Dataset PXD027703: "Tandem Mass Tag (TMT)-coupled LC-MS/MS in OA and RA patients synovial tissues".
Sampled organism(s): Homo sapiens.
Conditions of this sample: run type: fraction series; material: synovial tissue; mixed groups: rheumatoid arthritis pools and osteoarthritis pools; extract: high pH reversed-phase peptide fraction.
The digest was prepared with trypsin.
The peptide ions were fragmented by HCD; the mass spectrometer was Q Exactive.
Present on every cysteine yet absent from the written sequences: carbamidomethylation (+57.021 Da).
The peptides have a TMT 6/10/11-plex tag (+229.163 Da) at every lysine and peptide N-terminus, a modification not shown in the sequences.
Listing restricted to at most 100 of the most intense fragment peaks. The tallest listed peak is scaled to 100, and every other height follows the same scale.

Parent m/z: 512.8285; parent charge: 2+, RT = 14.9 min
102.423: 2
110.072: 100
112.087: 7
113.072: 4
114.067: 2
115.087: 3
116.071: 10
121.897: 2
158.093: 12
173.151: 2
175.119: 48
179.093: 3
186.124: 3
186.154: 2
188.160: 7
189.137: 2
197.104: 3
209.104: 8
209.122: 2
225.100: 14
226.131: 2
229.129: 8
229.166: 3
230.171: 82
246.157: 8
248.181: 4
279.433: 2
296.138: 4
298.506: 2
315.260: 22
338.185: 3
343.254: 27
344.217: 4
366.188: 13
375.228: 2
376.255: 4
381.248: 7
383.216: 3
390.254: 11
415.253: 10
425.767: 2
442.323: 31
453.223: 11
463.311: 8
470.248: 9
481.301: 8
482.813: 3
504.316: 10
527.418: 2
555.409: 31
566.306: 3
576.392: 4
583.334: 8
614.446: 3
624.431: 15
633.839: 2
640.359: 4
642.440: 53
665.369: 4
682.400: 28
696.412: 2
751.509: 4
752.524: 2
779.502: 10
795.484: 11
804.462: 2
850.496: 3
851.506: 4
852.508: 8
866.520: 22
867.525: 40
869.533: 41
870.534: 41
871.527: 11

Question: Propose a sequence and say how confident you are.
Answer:
1. IVISHAR	99%

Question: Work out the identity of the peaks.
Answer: 110.07 immonium H, 112.09 immonium R-NH3, 158.09 y1-NH3, 175.12 y1, 197.10 SH-CO internal, 209.10 HA internal, 225.10 SH internal, 229.13 y2-NH3, 230.17 tag ion, 246.16 y2, 296.14 SHA internal, 315.26 a1, 338.19 ISH internal, 343.25 b1, 366.19 y3-NH3, 381.25 b5-H2O 2+, 383.22 y3, 390.25 b5 2+, 425.77 b6 2+, 442.32 b2, 453.22 y4-NH3, 470.25 y4, 504.32 precursor-NH3 2+, 527.42 a3, 555.41 b3, 566.31 y5-NH3, 583.33 y5, 614.45 a4, 624.43 b4-H2O, 642.44 b4, 665.37 y6-NH3, 682.40 y6, 751.51 a5, 779.50 b5

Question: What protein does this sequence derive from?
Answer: von Willebrand factor A domain-containing protein 1 (VWA1, Q6PCB0), residues 338 to 344.